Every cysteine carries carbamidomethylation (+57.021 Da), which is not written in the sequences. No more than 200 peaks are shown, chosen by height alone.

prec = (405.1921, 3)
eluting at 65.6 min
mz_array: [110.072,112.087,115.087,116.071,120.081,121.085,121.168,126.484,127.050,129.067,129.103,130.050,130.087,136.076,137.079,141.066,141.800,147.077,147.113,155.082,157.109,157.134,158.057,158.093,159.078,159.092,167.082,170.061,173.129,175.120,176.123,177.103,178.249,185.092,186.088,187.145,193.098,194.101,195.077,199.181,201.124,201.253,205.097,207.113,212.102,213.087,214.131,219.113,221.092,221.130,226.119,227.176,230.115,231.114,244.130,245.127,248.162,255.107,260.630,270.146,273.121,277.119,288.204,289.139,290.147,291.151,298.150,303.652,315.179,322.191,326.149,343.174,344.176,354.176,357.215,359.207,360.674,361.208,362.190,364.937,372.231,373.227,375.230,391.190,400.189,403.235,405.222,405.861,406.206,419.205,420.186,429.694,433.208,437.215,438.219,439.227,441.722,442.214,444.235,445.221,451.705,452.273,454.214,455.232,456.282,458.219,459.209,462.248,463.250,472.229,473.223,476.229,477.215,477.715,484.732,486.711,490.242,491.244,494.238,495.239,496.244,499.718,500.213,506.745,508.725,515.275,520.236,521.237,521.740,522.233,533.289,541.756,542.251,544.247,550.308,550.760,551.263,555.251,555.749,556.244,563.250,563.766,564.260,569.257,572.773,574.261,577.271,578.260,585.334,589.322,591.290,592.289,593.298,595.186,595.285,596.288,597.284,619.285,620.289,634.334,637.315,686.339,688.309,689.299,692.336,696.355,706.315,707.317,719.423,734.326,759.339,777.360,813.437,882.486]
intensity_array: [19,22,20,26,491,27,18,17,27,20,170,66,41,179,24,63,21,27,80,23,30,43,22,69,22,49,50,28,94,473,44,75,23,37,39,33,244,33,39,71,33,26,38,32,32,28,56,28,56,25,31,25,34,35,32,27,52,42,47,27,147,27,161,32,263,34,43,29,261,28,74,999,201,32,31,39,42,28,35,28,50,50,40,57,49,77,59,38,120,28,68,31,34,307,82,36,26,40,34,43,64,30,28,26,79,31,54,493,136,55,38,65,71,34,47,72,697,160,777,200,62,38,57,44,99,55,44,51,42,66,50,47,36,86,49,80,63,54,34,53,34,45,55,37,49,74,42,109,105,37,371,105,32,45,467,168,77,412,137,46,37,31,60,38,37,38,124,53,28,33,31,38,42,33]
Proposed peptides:
#1 RGEFETGFDR (prob. 0.99)
PTMs: none
Calculated monoisotopic mass: 1212.5523 Da
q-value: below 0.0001
Taxon: Caenorhabditis elegans
Measured neutral mass: 1212.554 Da
Peak assignments: imm(R-NH3) (112.087); imm(F) (120.081); imm(F) isotope (121.085); internal TG-H2O (141.066); y1-H2O+ (157.109); y1-NH3+ (158.093); internal TG (159.078); y1+ (175.120); y1+ isotope (176.123); internal GF-CO (177.103); internal GF (205.097); b2+ (214.131); y3++ (219.113); y2-NH3+ (273.121); internal EF (277.119); y5-H2O++ (289.139); y2+ (290.147); y2+ isotope (291.151); y5++ (298.150); a3+ (315.179); b3-NH3+ (326.149); b3+ (343.174); b3+ isotope (344.176); b6++ (360.674); y3-H2O+ (419.205); y3-NH3+ (420.186); y3+ (437.215); y3+ isotope (438.219); a4+ (462.248); a4+ isotope (463.250); b4-H2O+ (472.229); y4-H2O+ (476.229); y4-NH3+ (477.215); b4+ (490.242); b4+ isotope (491.244); y4+ (494.238); y4+ isotope (495.239); y4+ 2nd isotope (496.244); y5-H2O+ (577.271); y5-NH3+ (578.260); a5+ (591.290); a5+ isotope (592.289); a5+ 2nd isotope (593.298); y5+ (595.285); y5+ isotope (596.288); b5+ (619.285); b5+ isotope (620.289); y6-H2O+ (706.315); y6-H2O+ isotope (707.317); b7-H2O+ (759.339); b7+ (777.360)

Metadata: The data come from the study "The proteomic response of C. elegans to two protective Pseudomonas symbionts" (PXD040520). organism=Caenorhabditis elegans. The sample: material: whole body; genotype: wild type; treatment: Pseudomonas lurida MYb11; time: 12 h post L4 (young adult); medium: peptone-free medium plates. Proteins were cut into peptides with trypsin. Instrument: Orbitrap Fusion Lumos; fragmentation: HCD.